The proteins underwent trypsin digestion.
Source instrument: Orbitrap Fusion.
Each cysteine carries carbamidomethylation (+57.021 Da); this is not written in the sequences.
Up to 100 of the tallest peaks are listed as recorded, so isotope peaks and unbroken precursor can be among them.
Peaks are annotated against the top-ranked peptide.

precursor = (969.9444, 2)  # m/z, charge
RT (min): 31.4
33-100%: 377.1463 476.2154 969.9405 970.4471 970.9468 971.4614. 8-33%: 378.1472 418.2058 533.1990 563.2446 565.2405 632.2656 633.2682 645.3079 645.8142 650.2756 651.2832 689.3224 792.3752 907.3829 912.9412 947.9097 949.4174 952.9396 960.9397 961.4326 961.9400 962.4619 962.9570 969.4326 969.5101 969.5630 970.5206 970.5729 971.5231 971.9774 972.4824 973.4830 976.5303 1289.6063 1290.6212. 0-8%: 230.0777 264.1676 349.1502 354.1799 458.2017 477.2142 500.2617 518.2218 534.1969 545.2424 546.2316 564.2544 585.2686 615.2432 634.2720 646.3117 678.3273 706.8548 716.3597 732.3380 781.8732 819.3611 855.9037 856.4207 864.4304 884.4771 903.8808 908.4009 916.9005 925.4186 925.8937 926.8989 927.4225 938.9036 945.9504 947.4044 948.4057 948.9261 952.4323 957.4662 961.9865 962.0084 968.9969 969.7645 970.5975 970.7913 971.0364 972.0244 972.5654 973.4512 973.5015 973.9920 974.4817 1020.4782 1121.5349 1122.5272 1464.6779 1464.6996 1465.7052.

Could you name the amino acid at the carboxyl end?
Arginine [R].

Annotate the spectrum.
| m/z | ion |
|---|---|
| 418.2058 | y3 +NER |
| 565.2405 | y4 +M[Oxidation] |
| 678.3273 | y5 +I |
| 792.3752 | y6 +N |
| 907.3829 | y7 +D |
| 1020.4782 | y8 +I |
| 1121.5349 | y9 +T |
| 1289.6063 | y11 +PA |
| 645.3079 | y11^2 |
| 732.3380 | y13^2 +SS |
| 781.8732 | y14^2 +V |
| 230.0777 | b2 +DN |
| 377.1463 | b3 +F |
| 476.2154 | b4 +V |
| 563.2446 | b5 +S |
| 650.2756 | b6 +S |
| 458.2017 | b4-H2O |
| 545.2424 | b5-H2O |
| 632.2656 | b6-H2O |
| 349.1502 | a3 |
| 960.9397 | p-H2O^2 |
| 961.4326 | p-NH3^2 |
| 378.1472 | b3 isotope |
| 477.2142 | b4 isotope |
| 633.2682 | b6-H2O isotope |
| 634.2720 | b6-H2O 2nd isotope |
| 645.8142 | y11^2 isotope |
| 646.3117 | y11^2 2nd isotope |
| 651.2832 | b6 isotope |
| 961.9400 | p-NH3^2 isotope |

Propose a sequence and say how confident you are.
- DNFVSSPATIDNIM[Oxidation]NER, secure, 99%

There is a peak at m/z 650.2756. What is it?
Ion b6 is the peak at m/z 650.2756: the first 6 residues (DNFVSS), charge 1+.

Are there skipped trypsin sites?
Zero missed sites.

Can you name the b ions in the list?
b2, b3, b4, b5 and b6.

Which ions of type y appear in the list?
y3, y4, y5, y6, y7, y8, y9, y11, y13 and y14.